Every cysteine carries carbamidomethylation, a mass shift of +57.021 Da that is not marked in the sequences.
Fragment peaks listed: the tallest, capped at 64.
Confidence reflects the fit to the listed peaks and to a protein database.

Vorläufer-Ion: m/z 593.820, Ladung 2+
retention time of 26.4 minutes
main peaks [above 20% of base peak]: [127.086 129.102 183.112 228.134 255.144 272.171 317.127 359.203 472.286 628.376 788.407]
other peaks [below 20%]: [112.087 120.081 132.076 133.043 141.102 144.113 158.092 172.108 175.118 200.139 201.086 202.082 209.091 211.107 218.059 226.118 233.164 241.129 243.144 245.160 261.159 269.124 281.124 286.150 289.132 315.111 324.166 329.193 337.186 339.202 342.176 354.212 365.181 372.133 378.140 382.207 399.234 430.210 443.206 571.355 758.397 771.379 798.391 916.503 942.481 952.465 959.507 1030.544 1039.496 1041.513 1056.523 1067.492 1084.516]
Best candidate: LNK(carb)CGVISPR
P(correct): 60%
Other possibilities: (carb)-LNKCGVISPR (40%)
Protein: Small ribosomal subunit protein uS8 (RPS15A, P62244)
Residues: 69-78
Peak identities, taking the likeliest candidate: 628.376 is y6, 788.407 is y7, 472.286 is y4, 359.203 is y3, 255.144 is y2-NH3, 272.171 is y2, 228.134 is b2, 317.127 is internal CGV, 175.118 is y1, 942.481 is y8-NH3, 342.176 is y3-NH3, 382.207 is b3-NH3, 571.355 is y5, 211.107 is b2-NH3, 1056.523 is y9-NH3, 959.507 is y8, 200.139 is a2, 218.059 is internal CG, 133.043 is immonium C(cam), 399.234 is b3, 286.150 is internal NK(carb), 771.379 is y7-NH3, 430.210 is internal CGVI, 112.087 is immonium R-NH3, 158.092 is y1-NH3

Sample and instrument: This one is from Homo sapiens. Sample conditions: clinical group: histologically normal; time: adult; material: CD4+ T cells; extract: SDS-PAGE gel protein fractionation; method: gel fractionation, LTQ Orbitrap Velos; fraction: 05. Digested with trypsin. These are HCD spectra.